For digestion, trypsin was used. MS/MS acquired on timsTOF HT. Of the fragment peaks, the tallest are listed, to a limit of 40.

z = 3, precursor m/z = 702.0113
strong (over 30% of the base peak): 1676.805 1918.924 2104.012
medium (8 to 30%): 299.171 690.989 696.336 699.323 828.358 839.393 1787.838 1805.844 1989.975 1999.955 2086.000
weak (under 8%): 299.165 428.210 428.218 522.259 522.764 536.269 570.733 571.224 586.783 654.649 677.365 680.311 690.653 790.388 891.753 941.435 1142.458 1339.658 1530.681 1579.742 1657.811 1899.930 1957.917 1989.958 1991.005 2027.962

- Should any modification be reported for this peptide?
  Negative.

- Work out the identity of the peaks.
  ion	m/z
y14	1676.805
y16	1918.924
prec	2104.012
y15	1805.844
y5	699.323
prec-NH3+++	696.336
y6	828.358
y15-H2O	1787.838
b3	299.171
y17	1989.975
b4	428.210
b17	1957.917
y13	1579.742
y13++	790.388
b10-H2O++	522.764
y7	941.435

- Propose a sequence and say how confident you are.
  NALEPHISAETLEYHHDK
Confidence: 99%
Alternative assignments: none

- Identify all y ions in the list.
  y5, y6, y7, y13, y14, y15, y16 and y17.

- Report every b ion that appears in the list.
  b3, b4 and b17.

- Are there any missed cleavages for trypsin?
  Count: 0.